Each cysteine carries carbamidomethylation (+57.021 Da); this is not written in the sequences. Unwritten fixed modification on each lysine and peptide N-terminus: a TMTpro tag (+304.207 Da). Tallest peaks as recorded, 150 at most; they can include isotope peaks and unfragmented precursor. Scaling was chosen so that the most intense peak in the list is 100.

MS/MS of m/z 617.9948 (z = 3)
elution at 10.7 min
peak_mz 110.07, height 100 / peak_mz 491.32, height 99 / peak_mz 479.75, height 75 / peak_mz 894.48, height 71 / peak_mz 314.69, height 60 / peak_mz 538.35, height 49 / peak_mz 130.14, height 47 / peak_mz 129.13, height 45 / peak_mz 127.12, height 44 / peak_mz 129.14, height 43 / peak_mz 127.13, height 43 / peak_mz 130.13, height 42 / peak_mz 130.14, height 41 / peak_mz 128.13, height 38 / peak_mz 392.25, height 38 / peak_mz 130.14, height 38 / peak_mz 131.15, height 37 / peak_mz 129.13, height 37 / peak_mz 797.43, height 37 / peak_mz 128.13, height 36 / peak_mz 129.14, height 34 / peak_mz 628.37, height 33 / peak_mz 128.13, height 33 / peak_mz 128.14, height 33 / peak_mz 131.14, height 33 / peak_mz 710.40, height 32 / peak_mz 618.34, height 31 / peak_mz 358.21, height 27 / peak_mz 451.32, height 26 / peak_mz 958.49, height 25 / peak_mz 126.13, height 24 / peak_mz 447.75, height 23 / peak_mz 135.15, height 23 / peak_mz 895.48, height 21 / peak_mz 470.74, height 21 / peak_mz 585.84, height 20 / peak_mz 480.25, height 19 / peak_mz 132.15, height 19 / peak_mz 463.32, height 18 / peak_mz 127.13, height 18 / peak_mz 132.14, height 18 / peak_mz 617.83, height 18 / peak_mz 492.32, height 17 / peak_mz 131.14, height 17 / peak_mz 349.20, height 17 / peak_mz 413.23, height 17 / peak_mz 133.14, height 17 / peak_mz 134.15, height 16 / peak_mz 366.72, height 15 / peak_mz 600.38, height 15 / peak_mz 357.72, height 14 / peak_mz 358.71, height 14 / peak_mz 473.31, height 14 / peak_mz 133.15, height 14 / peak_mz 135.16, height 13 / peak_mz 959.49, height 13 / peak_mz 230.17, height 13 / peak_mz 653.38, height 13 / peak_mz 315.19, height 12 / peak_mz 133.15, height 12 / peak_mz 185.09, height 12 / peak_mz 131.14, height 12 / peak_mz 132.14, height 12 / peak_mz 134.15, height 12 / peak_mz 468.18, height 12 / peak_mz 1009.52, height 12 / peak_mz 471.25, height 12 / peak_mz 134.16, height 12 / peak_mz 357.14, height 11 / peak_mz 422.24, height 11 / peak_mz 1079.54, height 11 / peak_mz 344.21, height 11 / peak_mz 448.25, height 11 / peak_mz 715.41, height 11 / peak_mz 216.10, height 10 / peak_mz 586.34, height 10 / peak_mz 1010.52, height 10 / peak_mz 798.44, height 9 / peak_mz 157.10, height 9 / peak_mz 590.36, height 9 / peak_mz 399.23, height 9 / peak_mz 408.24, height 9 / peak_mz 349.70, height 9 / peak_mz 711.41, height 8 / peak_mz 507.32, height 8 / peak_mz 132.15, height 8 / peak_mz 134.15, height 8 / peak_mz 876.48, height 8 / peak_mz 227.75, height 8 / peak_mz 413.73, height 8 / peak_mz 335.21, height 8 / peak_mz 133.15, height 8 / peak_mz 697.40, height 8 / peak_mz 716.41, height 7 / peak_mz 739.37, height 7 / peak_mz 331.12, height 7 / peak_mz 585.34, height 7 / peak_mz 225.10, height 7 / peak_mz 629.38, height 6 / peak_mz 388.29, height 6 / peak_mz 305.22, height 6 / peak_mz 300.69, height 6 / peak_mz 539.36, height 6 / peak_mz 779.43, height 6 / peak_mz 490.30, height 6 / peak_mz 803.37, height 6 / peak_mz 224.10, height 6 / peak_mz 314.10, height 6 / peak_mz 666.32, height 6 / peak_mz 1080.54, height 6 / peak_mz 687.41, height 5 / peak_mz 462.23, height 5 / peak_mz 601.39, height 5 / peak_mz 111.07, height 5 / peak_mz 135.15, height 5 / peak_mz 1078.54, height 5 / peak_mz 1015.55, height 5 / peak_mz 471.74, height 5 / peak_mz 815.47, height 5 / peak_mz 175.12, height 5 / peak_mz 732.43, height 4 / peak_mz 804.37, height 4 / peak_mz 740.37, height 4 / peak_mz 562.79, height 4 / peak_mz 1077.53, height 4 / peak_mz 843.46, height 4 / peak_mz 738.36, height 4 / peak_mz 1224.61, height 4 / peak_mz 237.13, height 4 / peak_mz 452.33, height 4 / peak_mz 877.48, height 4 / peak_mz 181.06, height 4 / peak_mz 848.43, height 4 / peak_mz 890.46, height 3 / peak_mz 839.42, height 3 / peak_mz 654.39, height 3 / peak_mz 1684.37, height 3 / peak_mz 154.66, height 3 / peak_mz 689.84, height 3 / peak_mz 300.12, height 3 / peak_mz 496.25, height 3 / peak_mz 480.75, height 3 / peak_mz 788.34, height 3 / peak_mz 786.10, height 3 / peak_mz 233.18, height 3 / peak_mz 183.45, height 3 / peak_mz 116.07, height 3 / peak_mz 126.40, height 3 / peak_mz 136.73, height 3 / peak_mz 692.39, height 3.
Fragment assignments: [(451.32, "y1"), (538.35, "y2"), (653.38, "y3"), (710.40, "y4"), (797.43, "y5"), (894.48, "y6"), (447.75, "y6^2"), (1009.52, "y7"), (1224.61, "y9"), (392.25, "b1"), (491.32, "b2"), (628.37, "b3"), (314.69, "b3^2"), (715.41, "b4"), (358.21, "b4^2"), (843.46, "b5"), (422.24, "b5^2"), (958.49, "b6"), (479.75, "b6^2"), (692.39, "y4-H2O"), (779.43, "y5-H2O"), (876.48, "y6-H2O"), (496.25, "y7-H2O^2"), (473.31, "b2-H2O"), (697.40, "b4-H2O"), (349.20, "b4-H2O^2"), (413.23, "b5-H2O^2"), (470.74, "b6-H2O^2"), (562.79, "b8-H2O^2"), (463.32, "a2"), (600.38, "a3"), (687.41, "a4"), (815.47, "a5"), (157.10, "int. PS-CO"), (185.09, "int. PS"), (216.10, "int. SQ"), (225.10, "int. HS"), (237.13, "int. VH"), (300.12, "int. DPS"), (331.12, "int. SQD"), (357.14, "int. DPSG"), (468.18, "int. HSQD"), (110.07, "immonium H"), (305.22, "tag ion"), (126.13, "tag reporter"), (127.12, "tag reporter"), (127.13, "tag reporter"), (127.13, "tag reporter"), (128.13, "tag reporter"), (128.13, "tag reporter"), (128.13, "tag reporter"), (128.14, "tag reporter"), (129.13, "tag reporter"), (129.13, "tag reporter"), (129.14, "tag reporter"), (129.14, "tag reporter"), (130.13, "tag reporter"), (130.14, "tag reporter"), (130.14, "tag reporter"), (130.14, "tag reporter"), (131.14, "tag reporter"), (131.14, "tag reporter"), (131.14, "tag reporter"), (131.15, "tag reporter"), (132.14, "tag reporter"), (132.14, "tag reporter"), (132.15, "tag reporter"), (132.15, "tag reporter"), (133.14, "tag reporter"), (133.15, "tag reporter"), (133.15, "tag reporter"), (133.15, "tag reporter"), (134.15, "tag reporter"), (134.15, "tag reporter"), (134.15, "tag reporter"), (134.16, "tag reporter"), (135.15, "tag reporter"), (135.15, "tag reporter"), (135.16, "tag reporter"), (111.07, "immonium H iso1"), (315.19, "b3^2 iso1"), (349.70, "b4-H2O^2 iso1"), (358.71, "b4^2 iso1"), (413.73, "b5-H2O^2 iso1"), (448.25, "y6^2 iso1"), (452.33, "y1 iso1"), (471.25, "b6-H2O^2 iso1"), (480.25, "b6^2 iso1"), (480.75, "b6^2 iso2"), (492.32, "b2 iso1"), (539.36, "y2 iso1"), (601.39, "a3 iso1"), (629.38, "b3 iso1"), (654.39, "y3 iso1"), (711.41, "y4 iso1"), (716.41, "b4 iso1"), (798.44, "y5 iso1"), (877.48, "y6-H2O iso1"), (895.48, "y6 iso1"), (959.49, "b6 iso1"), (1010.52, "y7 iso1")]
Proposed sequence: SVHSQDPSGDSK
Chance of being right: 99%
Molecular formula: C65[13C]14H128N18[15N]4O28
Monoisotopic mass: 1850.9620 Da
Precursor error: +0.3 ppm
Intensity explained: 86%
Organism: Homo sapiens

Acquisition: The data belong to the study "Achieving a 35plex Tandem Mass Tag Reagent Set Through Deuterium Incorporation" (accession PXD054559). Sample species: Homo sapiens. Sample conditions: material: cells. Proteins were digested with trypsin. Fragmentation by HCD.